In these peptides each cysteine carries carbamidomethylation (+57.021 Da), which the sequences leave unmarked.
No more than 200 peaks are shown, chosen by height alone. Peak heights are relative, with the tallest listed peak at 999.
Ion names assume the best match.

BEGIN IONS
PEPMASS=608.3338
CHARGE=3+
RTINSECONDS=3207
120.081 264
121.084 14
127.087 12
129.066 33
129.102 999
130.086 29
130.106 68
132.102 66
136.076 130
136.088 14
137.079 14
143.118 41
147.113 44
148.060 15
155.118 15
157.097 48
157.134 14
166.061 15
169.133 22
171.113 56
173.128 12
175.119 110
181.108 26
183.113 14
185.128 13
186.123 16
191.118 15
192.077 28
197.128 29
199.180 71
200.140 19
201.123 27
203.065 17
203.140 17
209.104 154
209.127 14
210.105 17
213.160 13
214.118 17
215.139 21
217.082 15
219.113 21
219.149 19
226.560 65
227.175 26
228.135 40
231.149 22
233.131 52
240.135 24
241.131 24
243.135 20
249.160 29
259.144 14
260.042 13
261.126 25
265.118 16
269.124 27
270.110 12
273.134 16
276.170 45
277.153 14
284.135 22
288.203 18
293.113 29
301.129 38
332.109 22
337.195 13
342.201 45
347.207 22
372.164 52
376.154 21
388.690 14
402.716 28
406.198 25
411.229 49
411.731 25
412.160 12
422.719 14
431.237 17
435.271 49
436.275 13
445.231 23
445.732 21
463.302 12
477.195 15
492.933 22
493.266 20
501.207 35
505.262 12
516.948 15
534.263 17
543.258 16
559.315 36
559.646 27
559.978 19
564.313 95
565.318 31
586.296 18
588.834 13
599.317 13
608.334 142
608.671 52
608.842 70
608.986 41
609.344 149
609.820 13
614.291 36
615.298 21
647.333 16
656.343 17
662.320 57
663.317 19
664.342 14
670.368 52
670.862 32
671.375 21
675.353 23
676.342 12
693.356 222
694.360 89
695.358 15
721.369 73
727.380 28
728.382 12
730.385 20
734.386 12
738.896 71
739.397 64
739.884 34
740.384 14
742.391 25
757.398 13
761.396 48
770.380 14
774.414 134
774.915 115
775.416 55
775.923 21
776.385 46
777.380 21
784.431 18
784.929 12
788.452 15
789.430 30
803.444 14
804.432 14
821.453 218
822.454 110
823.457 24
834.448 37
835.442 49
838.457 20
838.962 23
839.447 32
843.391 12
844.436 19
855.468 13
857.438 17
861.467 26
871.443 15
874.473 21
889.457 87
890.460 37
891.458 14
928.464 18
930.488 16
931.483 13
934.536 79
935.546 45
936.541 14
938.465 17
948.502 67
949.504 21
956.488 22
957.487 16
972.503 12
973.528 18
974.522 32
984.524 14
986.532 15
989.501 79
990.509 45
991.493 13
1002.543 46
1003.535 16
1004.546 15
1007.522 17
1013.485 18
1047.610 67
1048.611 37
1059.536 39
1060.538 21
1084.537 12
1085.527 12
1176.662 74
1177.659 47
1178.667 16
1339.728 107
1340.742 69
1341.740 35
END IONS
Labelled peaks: 175.119: y1 +R | 288.203: y2 +L | 435.271: y3 +F | 564.313: y4 +E | 693.356: y5 +E | 821.453: y6 +K | 411.229: y6²⁺ | 934.536: y7 +I | 1047.610: y8 +L | 1176.662: y9 +E | 588.834: y9²⁺ | 1339.728: y10 +Y | 670.368: y10²⁺ | 738.896: y11²⁺ +H | 492.933: y11³⁺ | 774.414: y12²⁺ +A | 838.457: y13²⁺ +K | 276.170: b2 +FK | 347.207: b3 +A | 647.333: b5 +HY | 388.690: b6²⁺ +E | 889.457: b7 +L | 445.231: b7²⁺ | 1002.543: b8 +I | 675.353: y5-H2O | 803.444: y6-H2O | 804.432: y6-NH3 | 402.716: y6-NH3²⁺ | 730.385: y11-NH3²⁺ | 259.144: b2-NH3 | 871.443: b7-H2O | 984.524: b8-H2O | 861.467: a7 | 608.334: p³⁺ | 372.164: int AHY | 406.198: int YEL | 501.207: int AHYE | 543.258: int HYEL | 120.081: F immonium | 136.076: Y immonium | 121.084: F immonium+i | 137.079: Y immonium+i | 411.731: y6²⁺+i | 436.275: y3+i | 445.732: b7²⁺+i | 493.266: y11³⁺+i | 565.318: y4+i | 608.671: p³⁺+i | 694.360: y5+i | 695.358: y5+2i | 739.397: y11²⁺+i | 774.915: y12²⁺+i | 775.416: y12²⁺+2i | 775.923: y12²⁺+3i | 822.454: y6+i | 823.457: y6+2i | 838.962: y13²⁺+i | 890.460: b7+i | 891.458: b7+2i | 935.546: y7+i | 1048.611: y8+i | 1177.659: y9+i | 1178.667: y9+2i | 1340.742: y10+i | 1341.740: y10+2i
Assignment: FKAHYELIKEEFLR (99%)
Modified residues: none; Formula: C87H131N21O22; Error: +1.0 ppm; Matched intensity: 43%; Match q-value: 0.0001; Source protein: Lipid A core-O-antigen ligase-like enyme (Ferpe_0250, H9UA53); Residues: 1028-1041; Precursor neutral mass: 1821.980 Da; Residues whose order the peaks leave open: none
Probably co-isolated: ILDLVQNASSR (2+), giving 227.175: b2 | 342.201: b3 | 534.263: y5 | 662.320: y6 | 874.473: y8 | 989.501: y9

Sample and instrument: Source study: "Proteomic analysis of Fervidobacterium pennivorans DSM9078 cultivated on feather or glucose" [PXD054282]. Sampled organism(s): Fervidobacterium pennivorans DSM 9078. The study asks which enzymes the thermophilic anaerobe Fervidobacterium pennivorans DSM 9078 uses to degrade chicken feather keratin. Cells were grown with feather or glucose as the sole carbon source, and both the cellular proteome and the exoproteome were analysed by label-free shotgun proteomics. Recorded for this sample: strain: DSM 9078; genome: CP003260. Cleaved with trypsin. Analysis was carried out on Orbitrap Exploris 480.